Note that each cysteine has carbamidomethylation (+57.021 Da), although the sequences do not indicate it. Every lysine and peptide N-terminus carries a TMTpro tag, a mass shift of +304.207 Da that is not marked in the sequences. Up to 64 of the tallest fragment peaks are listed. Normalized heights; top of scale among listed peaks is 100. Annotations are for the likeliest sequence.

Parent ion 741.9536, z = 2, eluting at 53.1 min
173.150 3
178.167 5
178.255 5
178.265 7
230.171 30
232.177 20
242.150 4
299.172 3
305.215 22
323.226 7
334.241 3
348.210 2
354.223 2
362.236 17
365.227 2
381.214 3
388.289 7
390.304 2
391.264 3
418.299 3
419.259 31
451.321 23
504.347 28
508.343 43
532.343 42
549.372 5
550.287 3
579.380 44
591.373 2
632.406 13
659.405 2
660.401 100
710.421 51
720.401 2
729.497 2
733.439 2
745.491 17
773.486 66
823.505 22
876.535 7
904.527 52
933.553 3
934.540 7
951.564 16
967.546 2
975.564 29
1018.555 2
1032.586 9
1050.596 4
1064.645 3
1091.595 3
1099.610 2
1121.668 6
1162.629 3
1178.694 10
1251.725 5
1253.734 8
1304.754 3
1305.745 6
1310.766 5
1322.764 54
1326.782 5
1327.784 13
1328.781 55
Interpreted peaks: IQ internal at 242.150 | GIQ internal at 299.172 | whole tag at 305.215 | a1 at 334.241 | b1 at 362.236 | a2 at 391.264 | b2 at 419.259 | y1 at 451.321 | a3 at 504.347 | y2 at 508.343 | b3 at 532.343 | y3 at 579.380 | a4 at 632.406 | b4 at 660.401 | y4 at 710.421 | precursor-NH3^2+ at 733.439 | a5 at 745.491 | b5 at 773.486 | y5 at 823.505 | a6 at 876.535 | b6 at 904.527 | y6-NH3 at 934.540 | y6 at 951.564 | b7 at 975.564 | b8 at 1032.586 | y7 at 1064.645 | y8 at 1121.668
Candidate peptides:
1. GGIQIMAGK (high, 99%)
Mass error: +2.8 ppm
Bonds covered: 8 of 8
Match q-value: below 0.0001
Protein's organism: Mus musculus
Measured neutral mass: 1481.893 Da
Residues whose order the peaks leave open: none

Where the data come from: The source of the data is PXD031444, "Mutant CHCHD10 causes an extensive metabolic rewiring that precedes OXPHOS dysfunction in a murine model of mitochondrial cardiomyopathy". In terms of species, the sample is from Mus musculus. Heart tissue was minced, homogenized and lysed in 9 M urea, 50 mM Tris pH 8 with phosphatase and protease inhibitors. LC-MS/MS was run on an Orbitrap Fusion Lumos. Sample conditions: material: heart. Protease used: trypsin. How were the spectra acquired? On Orbitrap Fusion Lumos, using HCD.